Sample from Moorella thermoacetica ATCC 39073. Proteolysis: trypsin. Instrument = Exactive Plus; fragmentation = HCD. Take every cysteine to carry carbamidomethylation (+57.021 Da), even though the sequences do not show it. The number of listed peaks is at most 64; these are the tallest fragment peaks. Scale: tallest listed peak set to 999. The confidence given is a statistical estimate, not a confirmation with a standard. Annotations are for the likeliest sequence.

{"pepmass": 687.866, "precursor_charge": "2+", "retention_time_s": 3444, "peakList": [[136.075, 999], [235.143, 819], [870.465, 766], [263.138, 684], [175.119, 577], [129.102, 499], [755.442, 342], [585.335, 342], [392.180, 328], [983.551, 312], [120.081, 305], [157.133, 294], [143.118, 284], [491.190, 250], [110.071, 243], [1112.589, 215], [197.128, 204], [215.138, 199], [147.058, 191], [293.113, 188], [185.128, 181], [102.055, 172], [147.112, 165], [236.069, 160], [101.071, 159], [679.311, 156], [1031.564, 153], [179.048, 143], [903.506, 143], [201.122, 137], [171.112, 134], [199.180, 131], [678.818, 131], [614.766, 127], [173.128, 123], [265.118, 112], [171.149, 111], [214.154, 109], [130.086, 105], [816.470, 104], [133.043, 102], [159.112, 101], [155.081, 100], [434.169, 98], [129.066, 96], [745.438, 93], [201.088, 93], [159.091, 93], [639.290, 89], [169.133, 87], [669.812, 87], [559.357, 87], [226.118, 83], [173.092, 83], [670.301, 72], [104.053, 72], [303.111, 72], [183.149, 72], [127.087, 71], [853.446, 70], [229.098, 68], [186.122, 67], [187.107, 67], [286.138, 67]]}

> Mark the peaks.
136.075 imm. Y | 235.143 a2+ | 870.465 y8+ | 263.138 b2+ | 175.119 y1+ | 755.442 y7+ | 585.335 y5+ | 392.180 b3+ | 983.551 y9+ | 157.133 int. AL-CO | 143.118 int. GL-CO | 1112.589 y10+ | 293.113 int. YE | 185.128 int. AL | 102.055 imm. E | 171.112 int. GL | 265.118 int. YE-CO | 853.446 y8-NH3+ | 286.138 int. IDG

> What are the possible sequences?
VYEIDGLPALER 99%